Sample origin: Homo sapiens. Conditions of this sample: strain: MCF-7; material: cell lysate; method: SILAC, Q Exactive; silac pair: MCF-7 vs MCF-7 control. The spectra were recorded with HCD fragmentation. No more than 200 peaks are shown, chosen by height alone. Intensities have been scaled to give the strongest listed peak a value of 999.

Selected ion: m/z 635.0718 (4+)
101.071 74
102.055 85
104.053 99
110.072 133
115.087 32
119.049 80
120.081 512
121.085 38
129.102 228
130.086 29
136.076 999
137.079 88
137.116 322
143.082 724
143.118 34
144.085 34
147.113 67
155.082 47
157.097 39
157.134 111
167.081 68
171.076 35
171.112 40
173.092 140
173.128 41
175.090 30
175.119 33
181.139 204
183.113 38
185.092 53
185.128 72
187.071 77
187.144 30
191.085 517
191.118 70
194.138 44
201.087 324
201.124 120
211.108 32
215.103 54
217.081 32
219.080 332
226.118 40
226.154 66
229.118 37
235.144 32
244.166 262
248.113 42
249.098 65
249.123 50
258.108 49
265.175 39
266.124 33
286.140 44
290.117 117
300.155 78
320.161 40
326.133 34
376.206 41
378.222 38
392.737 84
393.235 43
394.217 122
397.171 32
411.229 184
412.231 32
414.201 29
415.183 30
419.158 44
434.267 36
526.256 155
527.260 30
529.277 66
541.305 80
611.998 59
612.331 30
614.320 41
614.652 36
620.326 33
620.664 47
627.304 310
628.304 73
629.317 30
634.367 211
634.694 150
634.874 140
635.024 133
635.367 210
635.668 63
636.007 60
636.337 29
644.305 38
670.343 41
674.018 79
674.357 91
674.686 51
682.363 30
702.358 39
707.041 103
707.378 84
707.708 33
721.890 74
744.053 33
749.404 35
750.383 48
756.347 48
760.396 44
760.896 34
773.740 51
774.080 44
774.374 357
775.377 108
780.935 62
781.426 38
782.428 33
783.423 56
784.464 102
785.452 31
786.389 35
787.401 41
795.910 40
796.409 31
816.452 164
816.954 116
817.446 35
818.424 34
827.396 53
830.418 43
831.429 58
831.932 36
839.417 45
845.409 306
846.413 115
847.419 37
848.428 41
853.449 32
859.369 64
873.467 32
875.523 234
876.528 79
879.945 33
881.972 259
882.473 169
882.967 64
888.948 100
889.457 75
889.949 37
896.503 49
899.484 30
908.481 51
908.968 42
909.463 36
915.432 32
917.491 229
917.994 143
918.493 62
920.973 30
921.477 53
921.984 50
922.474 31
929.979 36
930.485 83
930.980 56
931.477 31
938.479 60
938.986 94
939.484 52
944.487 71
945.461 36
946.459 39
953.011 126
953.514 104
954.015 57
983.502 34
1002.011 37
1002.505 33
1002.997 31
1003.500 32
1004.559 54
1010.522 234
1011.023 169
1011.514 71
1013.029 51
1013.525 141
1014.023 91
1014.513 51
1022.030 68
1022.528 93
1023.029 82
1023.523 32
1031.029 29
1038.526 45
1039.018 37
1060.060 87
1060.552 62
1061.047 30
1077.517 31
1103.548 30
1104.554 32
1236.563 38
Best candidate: SMAEVDAAMAARPHSIDGRVVEPK
Reliability: high, 99%
Other possibilities: -
Mods: none; Calculated monoisotopic mass: 2536.2526 Da; Bond coverage: 12 of 23; Source protein: Heterogeneous nuclear ribonucleoproteins A2/B1 (HNRNPA2B1, P22626); Species: Homo sapiens; Precursor neutral mass: 2536.258 Da
Explained peaks:
ion	m/z
Imm-E	102.055
Imm-M	104.053
Imm-H	110.072
y1-H2O	129.102
y1-NH3	130.086
y1	147.113
a2	191.085
b2	219.080
y2-H2O	226.154
y2	244.166
internal-DAA	258.108
internal-VDA	286.140
b3	290.117
internal-AEV	300.155
y7^2	392.737
y7^2 iso1	393.235
internal-AEVD	415.183
b4	419.158
y10-H2O^2	541.305
y17^3	611.998
y17^3 iso1	612.331
y19^3	674.018
y19^3 iso1	674.357
y19^3 iso2	674.686
y20^3	707.041
y20^3 iso1	707.378
y20^3 iso2	707.708
y22^3	773.740
y22^3 iso1	774.080
y14^2	780.935
y7	784.464
y15^2	816.452
y15^2 iso1	816.954
y16-NH3^2	873.467
y16^2	881.972
y16^2 iso1	882.473
y16^2 iso2	882.967
y17-H2O^2	908.481
y17^2	917.491
y17^2 iso1	917.994
y17^2 iso2	918.493
y18^2	953.011
y18^2 iso1	953.514
y18^2 iso2	954.015
y19-NH3^2	1002.011
y19-NH3^2 iso1	1002.505
y19^2	1010.522
y19^2 iso1	1011.023
y20^2	1060.060